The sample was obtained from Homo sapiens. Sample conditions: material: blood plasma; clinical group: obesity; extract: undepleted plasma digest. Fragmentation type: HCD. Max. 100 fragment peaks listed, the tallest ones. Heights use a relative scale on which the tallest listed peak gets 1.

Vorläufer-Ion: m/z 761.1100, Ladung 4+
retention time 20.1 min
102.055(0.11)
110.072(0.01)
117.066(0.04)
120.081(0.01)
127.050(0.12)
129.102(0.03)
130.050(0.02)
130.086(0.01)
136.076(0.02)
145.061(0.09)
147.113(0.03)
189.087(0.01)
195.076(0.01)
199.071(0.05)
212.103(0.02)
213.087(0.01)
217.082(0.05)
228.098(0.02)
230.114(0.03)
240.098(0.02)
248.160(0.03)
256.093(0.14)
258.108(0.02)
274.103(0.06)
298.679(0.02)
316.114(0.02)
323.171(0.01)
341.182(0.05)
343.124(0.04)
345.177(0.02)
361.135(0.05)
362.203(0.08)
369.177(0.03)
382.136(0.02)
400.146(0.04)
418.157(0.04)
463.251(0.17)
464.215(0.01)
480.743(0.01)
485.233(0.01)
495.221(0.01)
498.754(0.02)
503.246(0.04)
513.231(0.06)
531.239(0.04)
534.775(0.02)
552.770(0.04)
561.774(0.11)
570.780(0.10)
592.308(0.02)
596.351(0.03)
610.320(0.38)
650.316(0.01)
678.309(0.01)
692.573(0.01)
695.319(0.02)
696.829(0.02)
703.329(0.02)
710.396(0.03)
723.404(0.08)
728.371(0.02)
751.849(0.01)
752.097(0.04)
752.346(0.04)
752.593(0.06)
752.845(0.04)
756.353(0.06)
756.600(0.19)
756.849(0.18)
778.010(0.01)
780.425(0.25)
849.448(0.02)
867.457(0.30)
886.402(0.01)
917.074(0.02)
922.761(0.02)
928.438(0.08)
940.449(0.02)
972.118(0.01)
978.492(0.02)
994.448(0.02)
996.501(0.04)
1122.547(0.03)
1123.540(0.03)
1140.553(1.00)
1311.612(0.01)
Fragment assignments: imm(E) = 102.055, int. GS-CO = 117.066, imm(F) = 120.081, int. GS-H2O = 127.050, y1-H2O+ = 129.102, y1-NH3+ = 130.086, int. GS = 145.061, y1+ = 147.113, int. SE-CO = 189.087, int. SE-H2O = 199.071, int. SE = 217.082, y2+ = 248.160, int. GSE-H2O = 256.093, int. GSE = 274.103, y3-NH3+ = 345.177, int. GSES = 361.135, y3+ = 362.203, y4+ = 463.251, int. FTNT = 464.215, y9++ = 498.754, y11-H2O++ = 561.774, y11++ = 570.780, y5-H2O+ = 592.308, y5+ = 610.320, y6+ = 723.404, precursor-NH3++++ = 756.849, y7+ = 780.425, y8-H2O+ = 849.448, y8+ = 867.457, y9-H2O+ = 978.492, y9+ = 996.501, y11-H2O+ = 1122.547, y11+ = 1140.553
Proposed sequence: GFFSPMLGEFVSETESRGSESGIFTNTK
Confidence: probable, 90%
Chemical formula: C134H201N33O46S | Monoisotopic mass: 3040.4124 Da | Mass error: -0.5 ppm | Share of listed intensity explained: 70% | Order not shown by the fragments: G1-R17, G18-S19